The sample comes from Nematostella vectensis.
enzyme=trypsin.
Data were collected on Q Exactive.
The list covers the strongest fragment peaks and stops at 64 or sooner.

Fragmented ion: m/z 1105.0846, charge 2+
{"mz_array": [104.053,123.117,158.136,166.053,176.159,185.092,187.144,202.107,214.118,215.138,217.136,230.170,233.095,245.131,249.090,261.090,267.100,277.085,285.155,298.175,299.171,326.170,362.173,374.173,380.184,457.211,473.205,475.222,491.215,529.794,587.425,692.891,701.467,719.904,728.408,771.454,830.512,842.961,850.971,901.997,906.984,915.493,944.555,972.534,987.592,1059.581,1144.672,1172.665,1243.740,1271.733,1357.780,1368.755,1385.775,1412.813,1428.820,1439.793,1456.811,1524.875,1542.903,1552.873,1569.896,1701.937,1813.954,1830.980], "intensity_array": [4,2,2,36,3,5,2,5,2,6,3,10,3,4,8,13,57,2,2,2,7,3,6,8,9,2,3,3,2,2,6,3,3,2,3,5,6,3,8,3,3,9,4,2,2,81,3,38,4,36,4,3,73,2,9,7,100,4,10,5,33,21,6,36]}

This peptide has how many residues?
Residues: 15.

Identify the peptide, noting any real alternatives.
(+229.16)-K(+229.16)NENDIVNAIMELTM(+15.99)
Match probability: 0.99

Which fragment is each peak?
imm(M): 104.05
y_1: 166.05
internal-LT-CO: 187.14
internal-VN: 214.12
internal-LT: 215.14
internal-IM-CO: 217.14
cleaved tag: 230.17
internal-ME-CO: 233.10
internal-IM: 245.13
y_2-H2O: 249.09
internal-ME: 261.09
y_2: 267.10
internal-VNA: 285.16
internal-NAI: 299.17
y_3-H2O: 362.17
internal-IME: 374.17
y_3: 380.18
internal-MELT: 475.22
y_4-H2O: 491.22
b_1: 587.43
b_2: 701.47
b_9-H2O++: 719.90
b_3: 830.51
b_11++: 850.97
b_12-NH3++: 906.98
b_12++: 915.49
b_4: 944.56
b_5: 1059.58
a_6: 1144.67
b_6: 1172.67
a_7: 1243.74
b_7: 1271.73
a_8: 1357.78
b_8-NH3: 1368.76
b_8: 1385.78
a_9: 1428.82
b_9-NH3: 1439.79
b_9: 1456.81
b_10-NH3: 1552.87
b_10: 1569.90

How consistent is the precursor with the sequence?
Error in ppm: +0.5 (calculated m/z 1105.0841).